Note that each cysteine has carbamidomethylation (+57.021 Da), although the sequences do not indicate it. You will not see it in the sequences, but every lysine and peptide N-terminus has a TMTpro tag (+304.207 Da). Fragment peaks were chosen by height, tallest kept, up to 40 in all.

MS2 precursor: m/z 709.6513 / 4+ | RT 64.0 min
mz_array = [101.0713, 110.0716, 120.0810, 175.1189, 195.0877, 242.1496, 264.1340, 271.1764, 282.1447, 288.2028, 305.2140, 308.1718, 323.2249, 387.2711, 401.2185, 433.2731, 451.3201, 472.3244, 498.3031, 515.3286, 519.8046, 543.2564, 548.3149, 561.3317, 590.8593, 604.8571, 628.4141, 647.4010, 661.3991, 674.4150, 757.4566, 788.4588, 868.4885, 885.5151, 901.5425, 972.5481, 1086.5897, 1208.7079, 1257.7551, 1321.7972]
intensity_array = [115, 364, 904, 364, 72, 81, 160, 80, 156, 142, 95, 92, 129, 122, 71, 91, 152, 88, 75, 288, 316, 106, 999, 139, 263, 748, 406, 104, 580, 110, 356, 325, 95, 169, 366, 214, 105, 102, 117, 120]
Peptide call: QQLNIHGLLPPSFNSQEIQVLR
Confidence: 99%
Also possible: none
Mods: only the fixed ones
Elemental formula: C121[13C]7H208N34[15N]2O36
Theoretical neutral mass: 2834.5728 Da
Explained intensity: 90%
Bond coverage: 18 of 21
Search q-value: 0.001
Species: Homo sapiens
Neutral mass: 2834.576 Da
Peak assignments: {"175.1189": "y1", "288.2028": "y2", "387.2711": "y3", "515.3286": "y4", "628.4141": "y5", "757.4566": "y6", "885.5151": "y7", "972.5481": "y8", "1086.5897": "y9", "433.2731": "b1", "561.3317": "b2", "674.4150": "b3", "788.4588": "b4", "901.5425": "b5", "519.8046": "b6(2+)", "548.3149": "b7(2+)", "1208.7079": "b8", "604.8571": "b8(2+)", "1321.7972": "b9", "661.3991": "b9(2+)", "271.1764": "y2-NH3", "498.3031": "y4-NH3", "868.4885": "y7-NH3", "195.0877": "int(HG)", "242.1496": "int(QL)", "264.1340": "int(PPS-H2O)", "282.1447": "int(PPS)", "308.1718": "int(IHG)", "543.2564": "int(PPSFN)", "101.0713": "Imm-Q", "110.0716": "Imm-H", "120.0810": "Imm-F", "305.2140": "whole tag"}

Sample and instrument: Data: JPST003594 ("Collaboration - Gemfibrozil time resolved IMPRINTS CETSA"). Organism of origin: Homo sapiens. Enzymatic digestion was performed using trypsin. Spectra were recorded on Q Exactive using HCD fragmentation.